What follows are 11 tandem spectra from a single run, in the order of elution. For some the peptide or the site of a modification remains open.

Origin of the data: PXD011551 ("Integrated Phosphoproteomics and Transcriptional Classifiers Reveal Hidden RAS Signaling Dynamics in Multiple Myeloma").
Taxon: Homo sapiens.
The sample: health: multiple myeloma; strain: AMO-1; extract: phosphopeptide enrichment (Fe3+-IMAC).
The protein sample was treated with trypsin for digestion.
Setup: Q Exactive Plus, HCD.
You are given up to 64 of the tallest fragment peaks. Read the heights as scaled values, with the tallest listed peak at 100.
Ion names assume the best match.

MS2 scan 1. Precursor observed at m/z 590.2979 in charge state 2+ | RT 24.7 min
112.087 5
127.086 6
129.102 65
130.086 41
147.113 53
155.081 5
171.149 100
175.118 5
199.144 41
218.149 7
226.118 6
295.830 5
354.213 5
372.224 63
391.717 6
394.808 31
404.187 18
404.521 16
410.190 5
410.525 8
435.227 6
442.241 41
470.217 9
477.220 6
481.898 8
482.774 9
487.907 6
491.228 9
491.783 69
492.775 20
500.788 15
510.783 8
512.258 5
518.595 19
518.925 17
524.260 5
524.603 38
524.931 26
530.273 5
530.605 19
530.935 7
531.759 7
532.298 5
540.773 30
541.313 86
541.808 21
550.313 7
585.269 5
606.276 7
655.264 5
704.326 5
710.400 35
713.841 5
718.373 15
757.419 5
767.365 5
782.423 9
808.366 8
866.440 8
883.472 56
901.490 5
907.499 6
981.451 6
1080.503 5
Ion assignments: y1 = 147.113, y2 = 218.149, y4 = 372.224, y9 = 981.451, y9 2+ = 491.228, b2 = 199.144, b7 = 808.366, y1-H2O = 129.102, y1-NH3 = 130.086, y4-H2O = 354.213, y8-H3PO4 = 782.423, y8-H3PO4 2+ = 391.717, y9-H3PO4 = 883.472, y9-H3PO4 2+ = 442.241, y10-H2O 2+ = 531.759, b7-H3PO4 = 710.400, a2 = 171.149, parent-H3PO4 2+ = 541.313, internal-PG-CO = 127.086, internal-PG = 155.081, internal-PGA = 226.118, imm. R-NH3 = 112.087
Top candidate: VVTNARS(+79.97)PGAK - 0.99
Calculated monoisotopic mass: 1178.5809 Da | Precursor error: +0.3 ppm | Protein: SAFB-like transcription modulator (SLTM, Q9NWH9) | Location: 415-425

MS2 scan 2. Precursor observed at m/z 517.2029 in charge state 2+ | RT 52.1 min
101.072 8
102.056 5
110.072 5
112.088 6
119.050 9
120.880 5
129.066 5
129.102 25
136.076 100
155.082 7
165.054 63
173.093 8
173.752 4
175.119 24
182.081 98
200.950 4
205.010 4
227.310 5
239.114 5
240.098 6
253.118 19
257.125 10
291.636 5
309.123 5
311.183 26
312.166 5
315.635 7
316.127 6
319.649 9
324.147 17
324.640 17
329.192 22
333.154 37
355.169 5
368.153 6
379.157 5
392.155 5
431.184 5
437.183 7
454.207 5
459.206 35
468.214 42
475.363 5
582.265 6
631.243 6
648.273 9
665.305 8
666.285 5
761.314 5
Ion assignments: y1 = 182.081, y2 = 253.118, b2 = 257.125, b2-H2O = 239.114, b2-NH3 = 240.098, b3-NH3 = 368.153, b4-H3PO4 = 454.207, b5-H3PO4 = 582.265, a1 = 101.072, parent-H3PO4 2+ = 468.214, internal-TA-H2O = 155.082, internal-TA = 173.093, imm. Y = 136.076
Top candidate: QQQS(+79.97)QTAY - 0.85; alternatively QQQSQT(+79.97)AY - 0.10
Calculated monoisotopic mass: 1032.3914 Da | Precursor error: -0.1 ppm | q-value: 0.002

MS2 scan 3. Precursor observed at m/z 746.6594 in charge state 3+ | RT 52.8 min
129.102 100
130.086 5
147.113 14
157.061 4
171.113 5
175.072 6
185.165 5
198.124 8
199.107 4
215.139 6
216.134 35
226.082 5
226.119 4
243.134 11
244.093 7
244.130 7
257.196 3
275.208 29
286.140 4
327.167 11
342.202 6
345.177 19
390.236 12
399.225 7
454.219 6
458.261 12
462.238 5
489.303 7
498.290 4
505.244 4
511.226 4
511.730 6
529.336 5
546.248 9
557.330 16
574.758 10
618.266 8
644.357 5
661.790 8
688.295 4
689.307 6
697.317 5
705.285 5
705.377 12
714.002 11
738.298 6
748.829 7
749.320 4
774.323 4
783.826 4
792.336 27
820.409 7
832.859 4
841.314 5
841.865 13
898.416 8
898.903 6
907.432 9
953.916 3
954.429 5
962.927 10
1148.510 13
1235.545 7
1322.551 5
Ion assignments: y1 = 147.113, y2 = 275.208, y3 = 390.236, y4 = 489.303, y6 = 705.377, y7 = 820.409, y8 = 907.432, y8 2+ = 454.219, y9 2+ = 511.730, b2 = 216.134, b3 = 345.177, b4 = 458.261, b5 = 557.330, b6 = 644.357, y1-H2O = 129.102, y1-NH3 = 130.086, y2-H2O = 257.196, y10-H3PO4 2+ = 546.248, y11-H3PO4 = 1148.510, y11-H3PO4 2+ = 574.758, y12-H3PO4 = 1235.545, y12-H3PO4 2+ = 618.266, y13-H3PO4 2+ = 661.790, y15-H3PO4 2+ = 748.829, y16-H3PO4 2+ = 792.336, y17-H3PO4 2+ = 841.865, y18-H3PO4 2+ = 898.416, y19-H3PO4 2+ = 962.927, b2-H2O = 198.124, b2-NH3 = 199.107, b3-H2O = 327.167, a5 = 529.336, parent-H3PO4 3+ = 714.002, internal-SS-H2O = 157.061, internal-SS = 175.072, internal-EL-CO = 215.139, internal-EL = 243.134, internal-DK = 244.130, internal-ELV = 342.202
Top candidate: SKELVSSSSSGS(+79.97)DSDSEVDKK - 0.95
Calculated monoisotopic mass: 2236.9584 Da | Precursor error: -0.9 ppm | Protein: Activated RNA polymerase II transcriptional coactivator p15 (SUB1, P53999) | Location: 4-24

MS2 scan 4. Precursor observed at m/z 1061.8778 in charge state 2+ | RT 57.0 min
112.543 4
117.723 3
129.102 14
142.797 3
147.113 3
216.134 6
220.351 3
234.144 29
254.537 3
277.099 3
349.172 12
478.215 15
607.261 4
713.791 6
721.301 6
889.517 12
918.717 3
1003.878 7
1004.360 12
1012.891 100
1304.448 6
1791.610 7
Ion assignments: y1 = 147.113, y2 = 234.144, y3 = 349.172, y4 = 478.215, y5 = 607.261, y6 = 721.301, y1-H2O = 129.102, y2-H2O = 216.134, y12-H3PO4 2+ = 713.791, parent-H3PO4 2+ = 1012.891
Top candidate: (-17.03)-QNGSNDS(+79.97)DRYSDNEEDSK - 0.50; alternatively (-17.03)-QNGSNDSDRYS(+79.97)DNEEDSK - 0.35; alternatively anything else - 0.15
Protein: Lamina-associated polypeptide 2, isoforms beta/gamma (TMPO, P42167) | Location: 174-191

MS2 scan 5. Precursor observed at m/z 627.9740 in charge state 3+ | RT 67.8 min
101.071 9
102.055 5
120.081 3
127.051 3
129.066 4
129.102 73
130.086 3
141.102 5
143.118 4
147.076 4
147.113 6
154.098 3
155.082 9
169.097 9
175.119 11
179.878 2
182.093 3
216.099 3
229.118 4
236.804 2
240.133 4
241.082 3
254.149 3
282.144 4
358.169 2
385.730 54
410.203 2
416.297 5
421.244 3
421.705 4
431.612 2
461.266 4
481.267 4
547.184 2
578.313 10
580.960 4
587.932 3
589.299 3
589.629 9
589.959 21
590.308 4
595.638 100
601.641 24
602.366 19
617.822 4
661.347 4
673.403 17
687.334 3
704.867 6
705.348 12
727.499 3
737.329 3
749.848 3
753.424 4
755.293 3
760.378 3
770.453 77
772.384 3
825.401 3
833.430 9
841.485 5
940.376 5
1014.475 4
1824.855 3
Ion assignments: y1 = 175.119, y3 = 416.297, y5 = 602.366, y6 = 673.403, y7 = 770.453, y7 2+ = 385.730, y8 = 841.485, y8 2+ = 421.244, b10 = 940.376, y7-NH3 = 753.424, b3-H2O 2+ = 141.102, b10-H3PO4 2+ = 421.705, internal-SGA = 216.099, internal-APA = 240.133
Top candidate: LKGSGAS(+79.97)SGDTAPAADKLR - 0.40; alternatively LKGSGASS(+79.97)GDTAPAADKLR - 0.25; alternatively LKGS(+79.97)GASSGDTAPAADKLR - 0.25
Protein: Alpha-1,2-mannosyltransferase ALG9 (ALG9, Q9H6U8) | Location: 10-28

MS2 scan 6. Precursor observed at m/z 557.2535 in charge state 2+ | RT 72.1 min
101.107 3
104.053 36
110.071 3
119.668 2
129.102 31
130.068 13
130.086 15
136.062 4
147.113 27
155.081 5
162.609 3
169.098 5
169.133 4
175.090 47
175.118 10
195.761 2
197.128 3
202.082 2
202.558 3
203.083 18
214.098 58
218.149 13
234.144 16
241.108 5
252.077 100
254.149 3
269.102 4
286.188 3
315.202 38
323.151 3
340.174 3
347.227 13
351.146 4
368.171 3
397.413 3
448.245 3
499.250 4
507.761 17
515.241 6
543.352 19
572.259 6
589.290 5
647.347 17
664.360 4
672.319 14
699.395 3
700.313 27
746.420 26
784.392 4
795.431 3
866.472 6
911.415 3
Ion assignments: y1 = 147.113, y2 = 234.144, y3 = 347.227, y5 = 543.352, y8 = 911.415, b2 = 203.083, y1-H2O = 129.102, y1-NH3 = 130.086, y7-H3PO4 = 699.395, a2 = 175.090, imm. K = 101.107, imm. M = 104.053
Top candidate: MANS(+79.97)SPVLSK - 0.50; alternatively MANSS(+79.97)PVLSK - 0.50
Protein: Pre-mRNA-splicing factor CWC25 homolog (CWC25, Q9NXE8) | Location: 214-223

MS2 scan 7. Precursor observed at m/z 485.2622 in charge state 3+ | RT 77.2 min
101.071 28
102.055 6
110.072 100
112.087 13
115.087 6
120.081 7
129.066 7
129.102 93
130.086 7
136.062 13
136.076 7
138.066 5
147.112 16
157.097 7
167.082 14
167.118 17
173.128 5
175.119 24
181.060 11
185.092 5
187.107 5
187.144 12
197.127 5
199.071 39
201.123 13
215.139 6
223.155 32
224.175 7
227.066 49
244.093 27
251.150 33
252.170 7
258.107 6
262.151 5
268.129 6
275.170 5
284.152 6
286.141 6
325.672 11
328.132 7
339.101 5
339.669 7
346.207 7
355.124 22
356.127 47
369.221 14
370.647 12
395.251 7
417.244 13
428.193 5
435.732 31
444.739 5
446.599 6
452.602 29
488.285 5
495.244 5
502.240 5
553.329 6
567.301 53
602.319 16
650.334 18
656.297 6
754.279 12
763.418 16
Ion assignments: y1 = 175.119, y2 = 262.151, y5 = 567.301, y5 2+ = 284.152, y8 2+ = 495.244, y10 2+ = 602.319, b2 = 251.150, y6-H3PO4 = 650.334, y6-H3PO4 2+ = 325.672, y7-H3PO4 = 763.418, y10-H3PO4 2+ = 553.329, b7-H3PO4 2+ = 395.251, b7-NH3 2+ = 435.732, a2 = 223.155, parent-H3PO4 3+ = 452.602, imm. H = 110.072, imm. R-NH3 = 112.087
Top candidate: HLTIKLT(+79.97)PAHSR - 0.99
Calculated monoisotopic mass: 1452.7602 Da | Precursor error: +3.1 ppm | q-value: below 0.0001 | Protein: Formin-like protein 1 (FMNL1, O95466) | Location: 201-212

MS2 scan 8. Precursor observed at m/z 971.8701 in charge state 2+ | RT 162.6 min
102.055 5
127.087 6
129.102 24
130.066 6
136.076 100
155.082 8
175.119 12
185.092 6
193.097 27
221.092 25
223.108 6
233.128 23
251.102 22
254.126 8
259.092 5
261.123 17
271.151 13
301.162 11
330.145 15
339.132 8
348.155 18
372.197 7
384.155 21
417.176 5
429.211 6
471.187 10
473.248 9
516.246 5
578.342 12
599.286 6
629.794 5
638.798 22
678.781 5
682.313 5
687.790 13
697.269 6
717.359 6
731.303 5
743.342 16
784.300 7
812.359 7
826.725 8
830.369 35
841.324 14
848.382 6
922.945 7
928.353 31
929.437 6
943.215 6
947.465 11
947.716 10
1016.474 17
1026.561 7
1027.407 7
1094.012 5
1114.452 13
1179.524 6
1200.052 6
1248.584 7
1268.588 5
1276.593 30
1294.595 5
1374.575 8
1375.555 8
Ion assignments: y1 = 175.119, b2 = 221.092, b3 = 384.155, b4 = 471.187, b6 = 731.303, y3-H3PO4 = 301.162, y4-H3PO4 = 372.197, y5-H3PO4 = 473.248, y7-H3PO4 = 697.269, y8-H3PO4 = 784.300, y9-H3PO4 = 841.324, y10-H3PO4 = 928.353, y12-H3PO4 = 1114.452, y14-H3PO4 = 1374.575, y14-H3PO4 2+ = 687.790, a2 = 193.097, internal-SP = 185.092, internal-YS-CO = 223.108, internal-PY-CO = 233.128, internal-YS = 251.102, internal-PY = 261.123, internal-YSP-H2O = 330.145, internal-YSP = 348.155, imm. Y = 136.076
Top candidate: GYYSPYSVSGSGS(+79.97)TAGS(+79.97)R - 0.75; alternatively GYYSPYSVSGS(+79.97)GSTAGS(+79.97)R - 0.15
Protein: Plectin (PLEC, Q15149) | Location: 4610-4627

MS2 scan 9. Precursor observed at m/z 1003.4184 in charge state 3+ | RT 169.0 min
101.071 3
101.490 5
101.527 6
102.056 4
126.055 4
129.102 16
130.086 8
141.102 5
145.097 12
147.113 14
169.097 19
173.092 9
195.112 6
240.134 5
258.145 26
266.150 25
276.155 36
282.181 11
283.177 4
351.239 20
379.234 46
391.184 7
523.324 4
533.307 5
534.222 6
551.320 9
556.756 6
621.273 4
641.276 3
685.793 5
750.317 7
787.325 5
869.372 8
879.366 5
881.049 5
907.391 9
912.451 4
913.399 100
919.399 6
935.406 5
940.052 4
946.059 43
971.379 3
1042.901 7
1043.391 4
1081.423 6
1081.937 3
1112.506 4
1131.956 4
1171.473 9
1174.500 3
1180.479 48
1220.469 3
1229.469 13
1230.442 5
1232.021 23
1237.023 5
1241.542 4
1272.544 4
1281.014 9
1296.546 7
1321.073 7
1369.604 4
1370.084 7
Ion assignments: y1 = 147.113, y2 = 276.155, y3 = 391.184, y5 = 641.276, y7 = 869.372, y9 = 1112.506, y9 2+ = 556.756, y10 = 1241.542, y10 2+ = 621.273, y11 2+ = 685.793, y12 2+ = 750.317, y14 2+ = 879.366, y20 2+ = 1229.469, y24 3+ = 946.059, b2 = 173.092, b6 = 551.320, y1-H2O = 129.102, y1-NH3 = 130.086, y2-H2O = 258.145, y16-H3PO4 2+ = 971.379, y18-H3PO4 2+ = 1081.423, y19-H3PO4 2+ = 1131.956, y20-H3PO4 2+ = 1180.479, y20-H2O 2+ = 1220.469, y21-H3PO4 2+ = 1237.023, y22-H3PO4 2+ = 1272.544, y23-H3PO4 2+ = 1321.073, y24-H3PO4 2+ = 1369.604, b6-H2O = 533.307, a2 = 145.097, a6 = 523.324, internal-APP = 266.150, internal-PAL = 282.181, internal-PPAL = 379.234, internal-PTGYD = 534.222, imm. E = 102.056
Top candidate: TAPPALPTGYDS(+79.97)EEEEESRPMSYDEK - 0.95
Calculated monoisotopic mass: 3007.2318 Da | Precursor error: +0.5 ppm | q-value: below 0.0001 | Protein: Bromodomain-containing protein 2 (BRD2, P25440) | Location: 622-647

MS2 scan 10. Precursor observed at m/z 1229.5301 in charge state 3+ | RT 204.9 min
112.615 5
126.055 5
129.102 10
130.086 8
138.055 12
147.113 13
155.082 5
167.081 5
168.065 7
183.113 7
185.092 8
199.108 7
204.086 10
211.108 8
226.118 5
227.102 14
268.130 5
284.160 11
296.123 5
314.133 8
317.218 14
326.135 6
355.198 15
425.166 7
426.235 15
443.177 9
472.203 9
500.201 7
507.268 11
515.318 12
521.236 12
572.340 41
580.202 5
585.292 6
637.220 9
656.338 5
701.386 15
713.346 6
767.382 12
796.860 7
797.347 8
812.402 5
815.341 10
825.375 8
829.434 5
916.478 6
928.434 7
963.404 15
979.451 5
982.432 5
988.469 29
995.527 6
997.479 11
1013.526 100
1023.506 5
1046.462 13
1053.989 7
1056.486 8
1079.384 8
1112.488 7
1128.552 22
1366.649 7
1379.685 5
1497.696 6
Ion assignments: y1 = 147.113, y3 = 317.218, y5 = 515.318, y6 = 572.340, y7 = 701.386, y8 = 829.434, y9 = 916.478, y10 = 1013.526, y10 2+ = 507.268, y11 = 1128.552, y15 2+ = 796.860, y16 2+ = 825.375, y20 2+ = 1046.462, b8 = 815.341, b9 = 928.434, b10 = 1056.486, y1-H2O = 129.102, y1-NH3 = 130.086, y20-H3PO4 2+ = 997.479, b2-H2O = 211.108, b3-H2O = 326.135, b13-H3PO4 = 1366.649, b14-H3PO4 = 1497.696, internal-GP = 155.082, internal-PS-H2O = 167.081, internal-PS = 185.092, internal-PT = 199.108, internal-PE = 227.102, internal-PES-H2O = 296.123, internal-PES = 314.133, internal-PESE = 443.177, internal-PSTGE = 472.203, internal-PESEG = 500.201, internal-PSS(+79.97)LD = 580.202, internal-PSTGEL = 585.292
Top candidate: EVDPSTGELQS(+79.97)LQMPESEGPSS(+79.97)LDPSQEGPTGLK - 0.45; alternatively EVDPSTGELQS(+79.97)LQMPESEGPS(+79.97)SLDPSQEGPTGLK - 0.45; alternatively anything else - 0.10
Protein: Sequestosome-1 (SQSTM1, Q13501) | Location: 345-378

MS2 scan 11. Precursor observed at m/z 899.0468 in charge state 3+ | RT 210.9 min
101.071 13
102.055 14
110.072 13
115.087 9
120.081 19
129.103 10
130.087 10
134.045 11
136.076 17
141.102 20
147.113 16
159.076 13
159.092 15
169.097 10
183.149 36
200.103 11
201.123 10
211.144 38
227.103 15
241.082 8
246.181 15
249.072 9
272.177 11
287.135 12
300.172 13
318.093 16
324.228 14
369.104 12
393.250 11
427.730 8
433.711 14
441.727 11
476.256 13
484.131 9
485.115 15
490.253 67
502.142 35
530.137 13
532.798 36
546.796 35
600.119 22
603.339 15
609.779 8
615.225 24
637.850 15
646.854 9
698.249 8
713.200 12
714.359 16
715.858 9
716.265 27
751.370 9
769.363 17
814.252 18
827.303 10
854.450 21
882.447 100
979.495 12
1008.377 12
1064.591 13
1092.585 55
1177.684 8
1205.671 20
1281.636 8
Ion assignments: y1 = 134.045, y2 = 249.072, b2 = 300.172, b5 = 714.359, b7 = 882.447, b7 2+ = 441.727, b8 = 979.495, b8 2+ = 490.253, b9 = 1092.585, b9 2+ = 546.796, b10 = 1205.671, b10 2+ = 603.339, b11 2+ = 646.854, y3-H3PO4 = 318.093, y5-H3PO4 = 600.119, y6-H3PO4 = 713.200, y7-H3PO4 = 814.252, b11-H2O 2+ = 637.850, a2 = 272.177, a7 = 854.450, a9 = 1064.591, internal-PA-CO = 141.102, internal-SA = 159.076, internal-PA = 169.097, internal-PL-CO = 183.149, internal-AQ = 200.103, internal-LS = 201.123, internal-PL = 211.144, internal-EP = 227.103, internal-SAQ = 287.135, internal-PLL = 324.228, imm. Q = 101.071, imm. E = 102.055, imm. Y = 136.076, imm. W = 159.092
Top candidate: IWEREPAPLLSAQYETLS(+79.97)DS(+79.97)DD - 0.90
Calculated monoisotopic mass: 2694.1139 Da | Precursor error: +1.7 ppm | Protein: Nuclear receptor corepressor 1 (NCOR1, O75376) | Location: 2419-2440